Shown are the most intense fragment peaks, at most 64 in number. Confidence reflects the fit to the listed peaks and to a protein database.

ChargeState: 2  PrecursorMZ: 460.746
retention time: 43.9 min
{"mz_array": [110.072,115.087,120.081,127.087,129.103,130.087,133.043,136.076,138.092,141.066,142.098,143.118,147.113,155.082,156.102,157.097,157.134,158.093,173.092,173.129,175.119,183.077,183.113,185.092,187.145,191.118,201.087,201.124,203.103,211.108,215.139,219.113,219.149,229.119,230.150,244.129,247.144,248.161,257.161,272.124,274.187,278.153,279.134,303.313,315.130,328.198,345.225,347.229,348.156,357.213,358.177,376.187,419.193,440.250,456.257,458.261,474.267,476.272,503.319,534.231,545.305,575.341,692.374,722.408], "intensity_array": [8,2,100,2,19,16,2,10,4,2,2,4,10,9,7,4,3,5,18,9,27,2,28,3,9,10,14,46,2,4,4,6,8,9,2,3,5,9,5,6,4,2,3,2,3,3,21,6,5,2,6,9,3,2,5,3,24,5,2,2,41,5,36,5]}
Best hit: EVFAEAVR
Assignment confidence: secure, 99%
Elemental formula: C41H65N11O13 | Intensity explained: 66% | Bond coverage: 6 of 7 | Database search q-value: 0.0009 | From protein: Rho-related GTP-binding protein RhoG (Rhog, P84096) | Location: 167-174 | Taxon: Mus musculus | Observed mass: 919.477 Da | Order not fixed by the main ion series: E1-V2
Assignments:
ion	m/z
F immonium	120.081
y1-17	158.093
internal-AE-28	173.092
y1	175.119
internal-AE-18	183.077
internal-FA-28	191.118
internal-AE	201.087
a2	201.124
b2-18	211.108
internal-FA	219.113
internal-VF-28	219.149
b2	229.119
internal-VF	247.144
y2-17	257.161
internal-AEA	272.124
y2	274.187
y3-17	328.198
y3	345.225
internal-FAE	348.156
b3-18	358.177
b3	376.187
internal-FAEA	419.193
y4-18	456.257
y4	474.267
y5	545.305
y6	692.374

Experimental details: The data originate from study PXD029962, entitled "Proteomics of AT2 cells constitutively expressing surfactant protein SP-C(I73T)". Sample origin: Mus musculus. AT2 cells isolated, proteins extracted by MPLEx, reduced, alkylated, trypsin digested, C18 desalted; nanoLC (70 cm C18) on Q Exactive HF-X, data-dependent HCD, label-free. Sample details: strain: C57BL/6J; material: isolated lung alveolar type 2 cells; genotype: wild type (WT/CreERT). The proteins underwent trypsin digestion. Fragmentation = HCD.